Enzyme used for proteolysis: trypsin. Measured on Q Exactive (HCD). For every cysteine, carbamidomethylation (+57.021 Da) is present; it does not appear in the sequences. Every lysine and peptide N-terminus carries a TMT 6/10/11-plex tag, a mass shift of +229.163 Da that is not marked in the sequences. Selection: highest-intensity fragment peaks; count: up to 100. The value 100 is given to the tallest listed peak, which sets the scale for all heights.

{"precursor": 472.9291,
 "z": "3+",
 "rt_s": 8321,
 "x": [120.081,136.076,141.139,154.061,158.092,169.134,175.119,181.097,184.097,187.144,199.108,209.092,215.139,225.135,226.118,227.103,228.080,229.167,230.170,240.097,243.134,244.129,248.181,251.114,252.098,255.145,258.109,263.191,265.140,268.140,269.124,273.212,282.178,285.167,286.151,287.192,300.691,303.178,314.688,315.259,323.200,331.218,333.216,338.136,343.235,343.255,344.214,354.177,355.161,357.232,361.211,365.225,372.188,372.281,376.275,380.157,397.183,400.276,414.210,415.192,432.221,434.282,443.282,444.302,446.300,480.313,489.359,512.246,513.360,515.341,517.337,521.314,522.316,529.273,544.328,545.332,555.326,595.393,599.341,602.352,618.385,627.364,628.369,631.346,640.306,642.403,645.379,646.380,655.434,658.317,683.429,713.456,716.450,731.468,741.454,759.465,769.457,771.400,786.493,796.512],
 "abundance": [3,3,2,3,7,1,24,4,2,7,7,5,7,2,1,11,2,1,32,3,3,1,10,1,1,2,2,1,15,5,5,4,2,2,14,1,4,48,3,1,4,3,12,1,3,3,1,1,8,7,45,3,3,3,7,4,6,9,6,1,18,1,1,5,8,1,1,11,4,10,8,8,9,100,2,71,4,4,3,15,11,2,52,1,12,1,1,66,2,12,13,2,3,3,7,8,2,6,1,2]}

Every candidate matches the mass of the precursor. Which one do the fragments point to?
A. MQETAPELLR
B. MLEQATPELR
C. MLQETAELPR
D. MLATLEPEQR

MLATLEPEQR, candidate D. Matching b and y ions: 2 for A, 2 for B, 3 for C and 11 for D.

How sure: secure
Explained peaks: 529.27 is y4; 545.33 is b3; 646.38 is b4; 628.37 is b4-18; 303.18 is y2; 361.21 is b1; 230.17 is tag ion; 175.12 is y1; 432.22 is y3; 265.14 is y4^2; 286.15 is y2-17; 333.22 is a1; 658.32 is y5; 640.31 is y5-18; 512.25 is y4-17; 618.39 is a4; 227.10 is int EP; 446.30 is a2; 517.34 is a3; 355.16 is int PEQ; 759.47 is b5; 158.09 is y1-17; 199.11 is int EP-28; 187.14 is int TL-28; 215.14 is int TL; 741.45 is b5-18; 414.21 is y3-18; 771.40 is y6; 209.09 is int EP-18; 240.10 is int EQ-18; 731.47 is a5; 243.13 is int LE; 258.11 is int EQ; 285.17 is y2-18; 415.19 is y3-17